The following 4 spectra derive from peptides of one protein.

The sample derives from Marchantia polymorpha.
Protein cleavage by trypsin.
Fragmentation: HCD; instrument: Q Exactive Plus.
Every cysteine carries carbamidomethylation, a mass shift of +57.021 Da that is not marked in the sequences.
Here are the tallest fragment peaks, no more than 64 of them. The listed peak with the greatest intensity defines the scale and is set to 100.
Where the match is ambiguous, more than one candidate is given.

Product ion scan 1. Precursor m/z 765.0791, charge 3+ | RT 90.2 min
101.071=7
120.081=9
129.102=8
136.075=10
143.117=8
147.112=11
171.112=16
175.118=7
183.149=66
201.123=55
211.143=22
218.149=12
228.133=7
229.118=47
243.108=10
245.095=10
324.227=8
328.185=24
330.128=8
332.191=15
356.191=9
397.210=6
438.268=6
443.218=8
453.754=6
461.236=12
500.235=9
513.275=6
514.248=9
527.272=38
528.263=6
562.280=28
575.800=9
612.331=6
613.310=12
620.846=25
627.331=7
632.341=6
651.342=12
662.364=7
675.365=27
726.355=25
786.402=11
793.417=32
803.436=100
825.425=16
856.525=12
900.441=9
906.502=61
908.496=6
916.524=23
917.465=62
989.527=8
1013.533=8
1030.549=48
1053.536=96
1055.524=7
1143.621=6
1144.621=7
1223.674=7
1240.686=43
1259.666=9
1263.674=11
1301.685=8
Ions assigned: [(147.112, "y1 +K"), (218.149, "y2 +A"), (332.191, "y3 +N"), (461.236, "y4 +E"), (562.280, "y5 +T"), (675.365, "y6 +L"), (917.465, "y8 +NQ"), (1030.549, "y9 +L"), (1240.686, "y11 +PL"), (620.846, "y11++"), (229.118, "b2 +DL"), (328.185, "b3 +V"), (793.417, "b8"), (397.210, "b8++"), (906.502, "b9 +L"), (453.754, "b9++"), (1053.536, "b10 +M[Oxidation]"), (527.272, "b10++"), (575.800, "b11++ +P"), (1263.674, "b12 +L"), (632.341, "b12++"), (129.102, "y1-H2O"), (786.402, "y7-NH3"), (900.441, "y8-NH3"), (612.331, "y11-NH3++"), (201.123, "a2"), (183.149, "int(PL-CO)"), (211.143, "int(PL)"), (228.133, "int(LN)"), (243.108, "int(NQ)"), (245.095, "int(M[Oxidation]P)"), (324.227, "int(PLL)"), (356.191, "int(LNQ)"), (438.268, "int(PLLN)"), (101.071, "imm. Q")]
Proposed peptide: DLVLSHGALM[Oxidation]PLLNQLTENAK, secure
Probably co-isolated: AVVDDILPPSFLSR/2 at m/z 764.92, with b2 171.112, y1 175.118, b5 500.235, y7 803.436, y8 916.524, y11 1259.666

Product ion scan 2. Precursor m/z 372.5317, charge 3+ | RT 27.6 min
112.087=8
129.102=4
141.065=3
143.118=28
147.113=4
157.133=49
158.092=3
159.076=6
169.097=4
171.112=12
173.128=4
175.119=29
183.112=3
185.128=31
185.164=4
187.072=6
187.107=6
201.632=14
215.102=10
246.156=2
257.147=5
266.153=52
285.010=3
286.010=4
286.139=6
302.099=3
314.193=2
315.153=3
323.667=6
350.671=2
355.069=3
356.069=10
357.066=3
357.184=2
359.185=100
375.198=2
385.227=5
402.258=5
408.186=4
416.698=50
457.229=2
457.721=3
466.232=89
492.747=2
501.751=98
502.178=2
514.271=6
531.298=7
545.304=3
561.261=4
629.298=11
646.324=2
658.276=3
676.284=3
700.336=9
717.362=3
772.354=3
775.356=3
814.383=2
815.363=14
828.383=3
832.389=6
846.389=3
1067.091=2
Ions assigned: [(175.119, "y1 +R"), (402.258, "y3 +AR"), (201.632, "y3++"), (531.298, "y4 +E"), (266.153, "y4++"), (646.324, "y5 +D"), (323.667, "y5++"), (717.362, "y6 +A"), (359.185, "y6++"), (832.389, "y7 +D"), (416.698, "y7++"), (466.232, "y8++ +V"), (501.751, "y9++ +A"), (185.128, "b2 +LA"), (158.092, "y1-NH3"), (314.193, "y2-NH3"), (385.227, "y3-NH3"), (514.271, "y4-NH3"), (257.147, "y4-H2O++"), (629.298, "y5-NH3"), (315.153, "y5-NH3++"), (700.336, "y6-NH3"), (350.671, "y6-NH3++"), (814.383, "y7-H2O"), (815.363, "y7-NH3"), (408.186, "y7-NH3++"), (457.229, "y8-H2O++"), (457.721, "y8-NH3++"), (492.747, "y9-H2O++"), (157.133, "a2"), (143.118, "int(AV-CO)"), (159.076, "int(DA-CO)"), (171.112, "int(AV)"), (187.072, "int(DA)"), (187.107, "int(VD-CO)"), (215.102, "int(VD)"), (286.139, "int(AVD)"), (302.099, "int(DAD)"), (357.184, "int(EAR)"), (112.087, "imm. R-NH3")]
Proposed peptide: LAVDADEARR, secure

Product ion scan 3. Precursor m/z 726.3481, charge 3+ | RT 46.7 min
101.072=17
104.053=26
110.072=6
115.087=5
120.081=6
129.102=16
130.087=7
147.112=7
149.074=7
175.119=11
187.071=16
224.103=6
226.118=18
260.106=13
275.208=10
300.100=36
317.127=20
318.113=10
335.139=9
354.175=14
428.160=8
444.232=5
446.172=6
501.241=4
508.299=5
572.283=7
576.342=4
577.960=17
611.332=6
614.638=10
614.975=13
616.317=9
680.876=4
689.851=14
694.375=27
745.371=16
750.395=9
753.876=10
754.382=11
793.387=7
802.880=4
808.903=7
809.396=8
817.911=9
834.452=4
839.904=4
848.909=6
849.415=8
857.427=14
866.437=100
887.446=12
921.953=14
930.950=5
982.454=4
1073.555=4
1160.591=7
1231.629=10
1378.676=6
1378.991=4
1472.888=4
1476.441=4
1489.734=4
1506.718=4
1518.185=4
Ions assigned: [(147.112, "y1 +K"), (275.208, "y2 +K"), (576.342, "y5 +ATE"), (750.395, "y7 +SS"), (887.446, "y8 +H"), (444.232, "y8++"), (1073.555, "y10 +SV"), (1160.591, "y11 +S"), (1231.629, "y12 +A"), (616.317, "y12++"), (689.851, "y13++ +F"), (753.876, "y14++ +Q"), (817.911, "y15++ +Q"), (866.437, "y16++ +P"), (187.071, "b2 +EG"), (318.113, "b3 +M"), (446.172, "b4 +Q"), (129.102, "y1-H2O"), (130.087, "y1-NH3"), (572.283, "y11-NH3++"), (1489.734, "y14-NH3"), (745.371, "y14-NH3++"), (808.903, "y15-H2O++"), (809.396, "y15-NH3++"), (857.427, "y16-H2O++"), (921.953, "y17-NH3++"), (300.100, "b3-H2O"), (428.160, "b4-H2O"), (226.118, "int(QP)"), (260.106, "int(MQ)"), (317.127, "int(GMQ)"), (354.175, "int(QPQ)"), (501.241, "int(PQQF)"), (101.072, "imm. Q"), (104.053, "imm. M"), (110.072, "imm. H"), (120.081, "imm. F"), (754.382, "y14++ 13C")]
Proposed peptide: EGMQPQQFASSVHSSATEKK, secure

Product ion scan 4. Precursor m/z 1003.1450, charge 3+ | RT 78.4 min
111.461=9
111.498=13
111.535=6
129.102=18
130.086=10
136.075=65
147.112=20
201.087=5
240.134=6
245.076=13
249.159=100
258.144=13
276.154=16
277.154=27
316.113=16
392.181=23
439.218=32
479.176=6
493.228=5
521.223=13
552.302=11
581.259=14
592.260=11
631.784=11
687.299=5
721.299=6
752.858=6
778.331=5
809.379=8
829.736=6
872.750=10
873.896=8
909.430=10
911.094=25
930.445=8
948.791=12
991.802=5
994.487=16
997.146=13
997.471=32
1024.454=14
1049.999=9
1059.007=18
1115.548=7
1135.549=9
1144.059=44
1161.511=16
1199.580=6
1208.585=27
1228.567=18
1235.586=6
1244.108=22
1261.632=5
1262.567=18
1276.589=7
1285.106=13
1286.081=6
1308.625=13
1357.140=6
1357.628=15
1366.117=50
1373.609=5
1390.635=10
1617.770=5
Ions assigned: [(147.112, "y1 +K"), (276.154, "y2 +E"), (439.218, "y3 +Y"), (552.302, "y4 +I"), (909.430, "y7 +NNE"), (1024.454, "y8 +D"), (1161.511, "y9 +H"), (581.259, "y9++"), (1262.567, "y10 +T"), (631.784, "y10++"), (1390.635, "y11 +Q"), (809.379, "y13++ +NL"), (873.896, "y14++ +E"), (930.445, "y15++ +I"), (994.487, "y16++ +K"), (1059.007, "y17++ +E"), (1115.548, "y18++ +L"), (1144.059, "y19++ +G"), (1208.585, "y20++ +E"), (1244.108, "y21++ +A"), (1308.625, "y22++ +E"), (872.750, "y22+++"), (1366.117, "y23++ +D"), (911.094, "y23+++"), (948.791, "y24+++ +I"), (277.154, "b2 +YI"), (392.181, "b3 +D"), (521.223, "b4 +E"), (592.260, "b5 +A"), (721.299, "b6 +E"), (778.331, "b7 +G"), (1261.632, "b11"), (752.858, "b13++ +EN"), (1049.999, "b18++"), (1228.567, "b21++ +NNE"), (1285.106, "b22++ +I"), (129.102, "y1-H2O"), (130.086, "y1-NH3"), (258.144, "y2-H2O"), (1373.609, "y11-NH3"), (687.299, "y11-NH3++"), (1135.549, "y19-NH3++"), (1199.580, "y20-H2O++"), (1235.586, "y21-NH3++"), (1357.140, "y23-H2O++"), (1276.589, "b22-NH3++"), (1357.628, "b23-H2O++"), (249.159, "a2"), (493.228, "a4"), (997.146, "prec-H2O+++"), (997.471, "prec-NH3+++"), (201.087, "int(EA)"), (245.076, "int(DE)"), (316.113, "int(DEA)"), (136.075, "imm. Y")]
Proposed peptide: YIDEAEGLEKIENLQTHDNNEIYEK, secure

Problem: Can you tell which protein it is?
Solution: Importin subunit alpha (AXG93_154s1720, A0A176VIB3).

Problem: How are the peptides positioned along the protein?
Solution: LAVDADEARR (18-27), EGMQPQQFASSVHSSATEKK (51-70), DLVLSHGALMPLLNQLTENAK (194-214), YIDEAEGLEKIENLQTHDNNEIYEK (461-485).

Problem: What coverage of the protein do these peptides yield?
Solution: 14%, that is 76 of 531 residues.